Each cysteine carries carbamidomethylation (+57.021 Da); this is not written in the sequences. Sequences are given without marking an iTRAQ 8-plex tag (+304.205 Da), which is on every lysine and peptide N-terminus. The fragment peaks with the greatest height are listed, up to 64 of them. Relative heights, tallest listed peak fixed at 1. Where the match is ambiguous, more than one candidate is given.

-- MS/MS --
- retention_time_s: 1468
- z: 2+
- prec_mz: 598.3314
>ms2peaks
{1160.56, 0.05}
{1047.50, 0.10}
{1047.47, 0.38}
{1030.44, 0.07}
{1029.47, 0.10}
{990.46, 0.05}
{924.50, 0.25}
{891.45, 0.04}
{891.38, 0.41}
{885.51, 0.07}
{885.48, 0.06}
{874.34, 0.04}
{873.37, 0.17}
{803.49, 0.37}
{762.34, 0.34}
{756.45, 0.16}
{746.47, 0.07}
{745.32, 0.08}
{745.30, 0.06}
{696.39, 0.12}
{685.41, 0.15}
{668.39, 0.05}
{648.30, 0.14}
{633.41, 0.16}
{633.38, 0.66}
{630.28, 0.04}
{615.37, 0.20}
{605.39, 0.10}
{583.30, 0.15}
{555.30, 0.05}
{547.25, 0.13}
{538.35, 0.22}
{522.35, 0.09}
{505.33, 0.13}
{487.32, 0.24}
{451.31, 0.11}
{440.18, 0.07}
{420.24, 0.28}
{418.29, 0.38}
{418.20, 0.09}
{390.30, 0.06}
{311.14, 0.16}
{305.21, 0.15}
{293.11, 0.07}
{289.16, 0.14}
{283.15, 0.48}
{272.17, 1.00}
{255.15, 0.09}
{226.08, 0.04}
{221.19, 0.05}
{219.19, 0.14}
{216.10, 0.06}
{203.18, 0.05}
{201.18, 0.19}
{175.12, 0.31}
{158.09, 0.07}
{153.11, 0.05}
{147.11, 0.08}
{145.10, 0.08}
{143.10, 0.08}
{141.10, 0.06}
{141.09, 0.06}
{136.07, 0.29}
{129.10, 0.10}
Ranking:
1. DYIIDPR (confident, 99%)
Modifications: only the fixed ones | Formula: C47[13C]7H86N13[15N]O16 | Monoisotopic mass: 1194.6551 Da | Mass error: -5.8 ppm | Intensity explained: 27% | Protein's organism: Felis catus | Measured neutral mass: 1194.648 Da
Peak assignments: [(136.07, "imm(Y)"), (158.09, "y1-17"), (175.12, "y1"), (255.15, "y2-17"), (272.17, "y2"), (305.21, "tag ion"), (420.24, "b1"), (555.30, "a2"), (583.30, "b2"), (668.39, "a3"), (696.39, "b3"), (924.50, "b5")]
Probable second peptide in the scan: LSQIGVENTEENR [z=3] - y3 418.20, b2 505.33, y4 547.25, b3 633.38, y5 648.30, b4 746.47, y6 762.34, b5 803.49, y7 891.38, y9 1047.47, y10 1160.56

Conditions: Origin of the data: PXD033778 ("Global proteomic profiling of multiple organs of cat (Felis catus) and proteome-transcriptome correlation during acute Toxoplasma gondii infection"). The sample was sourced from Felis catus. Sample details: time: 7 days post-infection. Proteins were digested with trypsin. Measured on TripleTOF 5600.